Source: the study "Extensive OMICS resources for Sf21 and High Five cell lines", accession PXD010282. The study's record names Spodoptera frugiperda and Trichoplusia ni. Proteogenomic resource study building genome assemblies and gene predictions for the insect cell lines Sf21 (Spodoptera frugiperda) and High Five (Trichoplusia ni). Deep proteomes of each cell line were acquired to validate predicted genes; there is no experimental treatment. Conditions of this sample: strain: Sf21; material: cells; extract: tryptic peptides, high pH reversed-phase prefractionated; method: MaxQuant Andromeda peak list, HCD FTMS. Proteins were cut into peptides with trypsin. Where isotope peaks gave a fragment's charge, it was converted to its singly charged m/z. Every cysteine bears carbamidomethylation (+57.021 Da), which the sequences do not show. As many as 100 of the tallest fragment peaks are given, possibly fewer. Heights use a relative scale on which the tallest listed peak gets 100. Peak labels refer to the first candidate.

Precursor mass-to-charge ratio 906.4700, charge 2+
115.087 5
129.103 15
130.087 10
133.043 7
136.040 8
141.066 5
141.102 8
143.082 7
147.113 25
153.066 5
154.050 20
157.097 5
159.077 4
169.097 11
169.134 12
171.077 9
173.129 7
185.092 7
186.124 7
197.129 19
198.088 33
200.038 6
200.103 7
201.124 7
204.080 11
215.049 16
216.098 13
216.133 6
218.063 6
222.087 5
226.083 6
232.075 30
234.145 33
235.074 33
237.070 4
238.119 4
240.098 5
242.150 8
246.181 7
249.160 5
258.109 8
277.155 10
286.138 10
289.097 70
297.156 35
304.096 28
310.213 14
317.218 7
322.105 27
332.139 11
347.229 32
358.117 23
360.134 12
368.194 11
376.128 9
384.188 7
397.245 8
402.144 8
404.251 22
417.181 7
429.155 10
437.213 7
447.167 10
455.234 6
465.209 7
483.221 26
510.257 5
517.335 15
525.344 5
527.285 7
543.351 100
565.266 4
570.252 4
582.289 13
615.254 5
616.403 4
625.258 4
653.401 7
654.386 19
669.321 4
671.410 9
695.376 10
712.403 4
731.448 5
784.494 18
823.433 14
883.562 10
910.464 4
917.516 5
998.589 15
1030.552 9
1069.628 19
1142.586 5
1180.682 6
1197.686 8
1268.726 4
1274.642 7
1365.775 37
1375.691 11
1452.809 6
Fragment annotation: {"y(1)-H2O": 129.103, "y(1)-NH3": 130.087, "Imm-C(cam)": 133.043, "int. AS-H2O": 141.066, "int. PA-CO": 141.102, "y(1)": 147.113, "int. SP-CO": 157.097, "int. AS": 159.077, "int. PA": 169.097, "int. PV-CO": 169.134, "int. LS-CO": 173.129, "int. SP": 185.092, "int. PV": 197.129, "int. GAS-H2O": 198.088, "int. AQ": 200.103, "int. LS": 201.124, "a(2)": 204.080, "int. GAS": 216.098, "y(2)-H2O": 216.133, "b(2)": 232.075, "y(2)": 234.145, "int. LQ": 242.150, "int. ADV": 286.138, "b(3)": 289.097, "int. PAQ": 297.156, "int. PVL": 310.213, "a(4)": 332.139, "y(3)": 347.229, "b(4)": 360.134, "int. PAQA": 368.194, "int. CGAS": 376.128, "int. SPAQ": 384.188, "int. PVLS": 397.245, "b(5)-H2O": 429.155, "b(5)": 447.167, "int. PAQAD": 483.221, "y(5)-H2O": 525.344, "y(5)": 543.351, "int. PAQADV": 582.289, "b(7)": 615.254, "y(6)-H2O": 653.401, "y(6)-NH3": 654.386, "y(6)": 671.410, "y(7)": 784.494, "y(8)": 883.562, "y(9)": 998.589, "y(10)": 1069.628, "y(11)": 1197.686, "y(12)": 1268.726, "y(13)": 1365.775, "y(14)": 1452.809}
Suggested sequence: ACGASPAQADVLQPVLSK
Estimated probability: 99%
Chemical formula: C77H130N22O26S
Theoretical neutral mass: 1810.9247 Da
Mass error: +0.4 ppm
Explained intensity: 65%
Bonds covered: 15 of 17
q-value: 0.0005
Precursor neutral mass: 1810.925 Da
Order taken from the database: A1-C2, P14-V15